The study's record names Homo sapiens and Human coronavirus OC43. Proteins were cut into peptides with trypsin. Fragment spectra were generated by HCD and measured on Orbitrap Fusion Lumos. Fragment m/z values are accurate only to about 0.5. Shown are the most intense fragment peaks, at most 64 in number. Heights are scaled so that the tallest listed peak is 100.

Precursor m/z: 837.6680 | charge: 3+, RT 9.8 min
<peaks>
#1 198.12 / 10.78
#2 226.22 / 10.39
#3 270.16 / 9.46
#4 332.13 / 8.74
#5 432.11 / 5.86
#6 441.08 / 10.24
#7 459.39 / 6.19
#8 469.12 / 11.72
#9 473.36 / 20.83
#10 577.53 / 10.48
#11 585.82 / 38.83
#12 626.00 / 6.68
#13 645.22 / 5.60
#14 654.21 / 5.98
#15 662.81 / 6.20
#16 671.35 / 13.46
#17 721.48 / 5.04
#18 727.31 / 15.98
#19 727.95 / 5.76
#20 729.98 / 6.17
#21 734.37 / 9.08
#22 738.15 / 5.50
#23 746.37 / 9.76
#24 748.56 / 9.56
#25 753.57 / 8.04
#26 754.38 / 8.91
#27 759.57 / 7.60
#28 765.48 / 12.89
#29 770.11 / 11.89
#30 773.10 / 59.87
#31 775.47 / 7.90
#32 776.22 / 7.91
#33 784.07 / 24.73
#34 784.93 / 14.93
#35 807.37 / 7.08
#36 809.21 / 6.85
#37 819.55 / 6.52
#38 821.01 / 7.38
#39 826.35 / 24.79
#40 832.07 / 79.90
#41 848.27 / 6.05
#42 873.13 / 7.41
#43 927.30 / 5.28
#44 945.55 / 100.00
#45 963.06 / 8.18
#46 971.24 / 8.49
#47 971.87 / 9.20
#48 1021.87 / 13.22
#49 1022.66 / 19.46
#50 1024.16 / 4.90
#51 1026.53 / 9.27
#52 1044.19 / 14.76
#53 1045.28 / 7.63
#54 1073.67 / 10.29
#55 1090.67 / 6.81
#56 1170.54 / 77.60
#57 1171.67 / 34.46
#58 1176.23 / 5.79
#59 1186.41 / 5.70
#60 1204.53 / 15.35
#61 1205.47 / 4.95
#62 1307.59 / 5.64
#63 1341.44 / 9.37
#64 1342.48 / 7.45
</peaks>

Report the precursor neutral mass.
Taking the proton mass 1.00728 off the m/z and then multiplying by 3 gives 2509.982 Da.

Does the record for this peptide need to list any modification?
Yes, namely carbamidomethylation on C1, carbamidomethylation on C6, carbamidomethylation on C10, carbamidomethylation on C15 and carbamidomethylation on C18.

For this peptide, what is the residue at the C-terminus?
The residue is arginine (R).

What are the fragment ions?
432.11,y3+
945.55,y7+
1073.67,y8+
1170.54,y9+
585.82,y9++
1307.59,y10+
734.37,y11++
971.87,y15++
1021.87,y16++
1090.67,y17++
765.48,y18+++
1176.23,y19++
332.13,b3+
469.12,b4+
1204.53,b10+
1341.44,b11+
1026.53,b9-H2O+
1186.41,b10-H2O+
473.36,b8++ or y7++
671.35,b11++ or y5-NH3+
784.07,b13++ or y12++
832.07,parent-H2O+++
1171.67,y9+ 13C
1205.47,b10+ 13C
1342.48,b11+ 13C

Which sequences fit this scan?
C(cam)GNHTC(cam)SQVC(cam)HPQPC(cam)QQC(cam)PR [almost certain, 99%]

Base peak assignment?
The ion at m/z 945.55 is y7+, corresponding to the last 7 residues (PCQQCPR), charge 1+.

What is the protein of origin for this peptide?
Transcriptional repressor NF-X1 (NFX1, Q12986, Homo sapiens), residues 567 to 586.

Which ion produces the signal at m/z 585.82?
What appears at m/z 585.82 is y9++, namely the last 9 residues (PQPCQQCPR), charge 2+.

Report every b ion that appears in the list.
b3, b4, b10 and b11.